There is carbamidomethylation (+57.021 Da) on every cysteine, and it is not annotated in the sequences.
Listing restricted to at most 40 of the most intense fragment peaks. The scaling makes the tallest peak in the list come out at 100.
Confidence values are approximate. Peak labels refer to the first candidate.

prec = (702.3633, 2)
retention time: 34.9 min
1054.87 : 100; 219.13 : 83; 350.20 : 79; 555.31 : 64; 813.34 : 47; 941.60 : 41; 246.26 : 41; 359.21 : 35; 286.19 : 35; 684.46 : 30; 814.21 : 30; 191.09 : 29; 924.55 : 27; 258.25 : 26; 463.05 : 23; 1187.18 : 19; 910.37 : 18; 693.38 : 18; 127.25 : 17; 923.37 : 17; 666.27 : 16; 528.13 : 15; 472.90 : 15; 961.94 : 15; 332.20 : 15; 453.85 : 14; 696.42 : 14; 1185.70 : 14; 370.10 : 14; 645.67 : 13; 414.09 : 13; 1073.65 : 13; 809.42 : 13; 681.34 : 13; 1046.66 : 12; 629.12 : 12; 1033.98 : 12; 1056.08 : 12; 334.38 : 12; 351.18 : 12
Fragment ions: y2 +VK (246.26) | y3 +I (359.21) | y5 +PV (555.31) | y6 +E (684.46) | y7 +E (813.34) | y8 +Q (941.60) | y9 +L (1054.87) | y9++ (528.13) | y10 +M (1185.70) | y11++ +A (629.12) | b2 +M[Oxidation]A (219.13) | b3 +M (350.20) | b4 +L (463.05) | y8-NH3 (924.55) | b3-H2O (332.20) | a2 (191.09) | precursor-H2O++ (693.38) | b3 iso1 (351.18) | y7 iso1 (814.21)
Top candidate: M[Oxidation]AMLQEEPVIVK (confidence 99%)
Modifications: oxidation on M1 | Molecular formula: C61H106N14O19S2 | Precursor mass error: -5.7 ppm | Explained intensity: 68% | Bonds covered: 9 of 11 | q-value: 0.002 | Species: Homo sapiens | Neutral mass: 1402.712 Da | Order not shown by the fragments: P8-V9, V11-K12

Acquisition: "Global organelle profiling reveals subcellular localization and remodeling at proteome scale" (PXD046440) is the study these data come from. The study covers Homo sapiens and Human coronavirus OC43. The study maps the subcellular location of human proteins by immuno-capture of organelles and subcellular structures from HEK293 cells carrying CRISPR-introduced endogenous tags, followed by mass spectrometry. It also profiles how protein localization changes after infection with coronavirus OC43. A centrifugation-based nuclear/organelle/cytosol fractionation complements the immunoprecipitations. Conditions of this sample: strain: HEK293; material: cells. The peptides come from proteins digested with trypsin. Measured on Orbitrap Fusion Lumos (HCD). Low-resolution MS/MS; allow 0.5 m/z on fragment masses.